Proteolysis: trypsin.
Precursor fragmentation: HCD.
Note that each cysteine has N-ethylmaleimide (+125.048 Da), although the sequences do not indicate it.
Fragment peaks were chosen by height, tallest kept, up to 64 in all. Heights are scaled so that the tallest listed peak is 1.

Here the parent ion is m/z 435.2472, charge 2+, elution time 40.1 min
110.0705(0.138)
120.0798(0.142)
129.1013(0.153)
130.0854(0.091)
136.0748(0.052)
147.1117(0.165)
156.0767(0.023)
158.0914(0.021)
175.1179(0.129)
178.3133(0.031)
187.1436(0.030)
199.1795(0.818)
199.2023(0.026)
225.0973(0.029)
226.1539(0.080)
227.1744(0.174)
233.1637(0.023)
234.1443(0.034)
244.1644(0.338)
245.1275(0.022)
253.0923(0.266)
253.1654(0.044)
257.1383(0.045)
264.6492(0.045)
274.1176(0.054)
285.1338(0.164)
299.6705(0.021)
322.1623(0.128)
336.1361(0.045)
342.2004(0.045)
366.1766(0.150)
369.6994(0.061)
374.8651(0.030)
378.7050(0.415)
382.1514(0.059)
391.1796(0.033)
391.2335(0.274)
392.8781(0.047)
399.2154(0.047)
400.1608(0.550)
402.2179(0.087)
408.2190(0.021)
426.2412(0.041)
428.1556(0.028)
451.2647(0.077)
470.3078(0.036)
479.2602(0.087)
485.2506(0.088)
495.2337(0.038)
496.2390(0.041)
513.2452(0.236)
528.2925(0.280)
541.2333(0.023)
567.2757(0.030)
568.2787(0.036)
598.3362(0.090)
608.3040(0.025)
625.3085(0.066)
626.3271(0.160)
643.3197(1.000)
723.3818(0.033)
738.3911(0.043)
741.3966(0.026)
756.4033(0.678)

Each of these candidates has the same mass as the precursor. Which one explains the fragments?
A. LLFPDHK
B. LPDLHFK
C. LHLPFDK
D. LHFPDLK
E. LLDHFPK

Choose E, LLDHFPK. Matched b and y ions stand at 7 for A, 4 for B, 4 for C, 4 for D and 14 for E.

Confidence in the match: 99%
Labelled peaks:
643.3197 → y_5
199.1795 → a_2
756.4033 → y_6
400.1608 → internal DHF
378.7050 → y_6^2
244.1644 → y_2
528.2925 → y_4
391.2335 → y_3
253.0923 → internal DH
513.2452 → internal LDHF
227.1744 → b_2
147.1117 → y_1
285.1338 → internal HF
626.3271 → b_5
129.1013 → y_1-H2O
366.1766 → internal LDH
120.0798 → imm. F
110.0705 → imm. H
322.1623 → y_5^2
130.0854 → y_1-NH3
598.3362 → a_5
479.2602 → b_4
226.1539 → y_2-H2O
451.2647 → a_4
625.3085 → y_5-H2O
369.6994 → y_6-H2O^2
257.1383 → internal HF-CO
342.2004 → b_3
264.6492 → y_4^2
738.3911 → y_6-H2O
426.2412 → prec-H2O^2
723.3818 → b_6
225.0973 → internal DH-CO
245.1275 → internal FP